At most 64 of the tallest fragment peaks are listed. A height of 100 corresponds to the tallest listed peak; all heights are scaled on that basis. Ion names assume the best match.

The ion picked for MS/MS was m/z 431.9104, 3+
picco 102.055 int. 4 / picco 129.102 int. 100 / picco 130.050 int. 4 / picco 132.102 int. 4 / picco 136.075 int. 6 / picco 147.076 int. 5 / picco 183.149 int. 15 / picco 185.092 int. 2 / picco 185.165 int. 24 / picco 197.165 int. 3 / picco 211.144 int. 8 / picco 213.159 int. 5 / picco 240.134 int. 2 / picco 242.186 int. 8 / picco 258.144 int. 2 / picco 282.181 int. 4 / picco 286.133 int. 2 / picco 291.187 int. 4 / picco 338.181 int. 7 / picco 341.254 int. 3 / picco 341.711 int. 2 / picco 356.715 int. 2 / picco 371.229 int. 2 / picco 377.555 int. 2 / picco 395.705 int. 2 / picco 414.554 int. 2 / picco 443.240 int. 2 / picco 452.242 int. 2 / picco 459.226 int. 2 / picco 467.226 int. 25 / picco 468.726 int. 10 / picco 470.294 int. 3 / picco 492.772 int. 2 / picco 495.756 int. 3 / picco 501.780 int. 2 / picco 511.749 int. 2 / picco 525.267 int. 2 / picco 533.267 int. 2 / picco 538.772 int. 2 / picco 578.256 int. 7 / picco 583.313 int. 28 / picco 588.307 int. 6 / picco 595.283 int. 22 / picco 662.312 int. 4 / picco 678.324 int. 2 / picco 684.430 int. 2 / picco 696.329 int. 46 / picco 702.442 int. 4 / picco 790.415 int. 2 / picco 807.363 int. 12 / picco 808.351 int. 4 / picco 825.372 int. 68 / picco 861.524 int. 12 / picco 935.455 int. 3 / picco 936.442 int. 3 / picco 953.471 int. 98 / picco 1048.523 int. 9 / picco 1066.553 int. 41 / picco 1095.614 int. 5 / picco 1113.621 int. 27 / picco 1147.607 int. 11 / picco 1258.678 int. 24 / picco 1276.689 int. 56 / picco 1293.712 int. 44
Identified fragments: 338.181 -> y2 +RY, 467.226 -> y3 +E, 595.283 -> y4 +Q, 696.329 -> y5 +T, 825.372 -> y6 +E, 953.471 -> y7 +K, 1066.553 -> y8 +I, 583.313 -> y9^2+ +V, 341.254 -> b3 +KVI, 578.256 -> y4-NH3, 678.324 -> y5-H2O, 807.363 -> y6-H2O, 808.351 -> y6-NH3, 935.455 -> y7-H2O, 936.442 -> y7-NH3, 468.726 -> y7-NH3^2+, 525.267 -> y8-NH3^2+, 1147.607 -> y9-H2O, 211.144 -> b2-NH3, 291.187 -> b5-NH3^2+, 341.711 -> b6-NH3^2+, 1095.614 -> b9-NH3, 1293.712 -> parent, 185.165 -> internal-VI-CO, 213.159 -> internal-VI, 240.134 -> internal-KE-H2O, 242.186 -> internal-IK, 258.144 -> internal-KE, 371.229 -> internal-IKE, 470.294 -> internal-VIKE, 102.055 -> imm(E), 136.075 -> imm(Y)
Best candidate: KVIKETQERY
Assignment confidence: 99%
Elemental formula: C57H96N16O18 | Theoretical neutral mass: 1292.7089 Da | Mass error: +0.4 ppm | Backbone bonds with an ion: 8 of 9 | Source protein: Bromodomain-containing protein 8 (BRD8, Q9H0E9) | Position in protein: 110-119 | Species: Homo sapiens | Order taken from the database: R9-Y10

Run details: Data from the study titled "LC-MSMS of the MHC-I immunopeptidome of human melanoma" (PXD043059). Sample from Homo sapiens. Sample details: extract: MHC class I immunoprecipitated peptides. Digestion enzyme: none used. Measurements were performed with orbitrap as the instrument.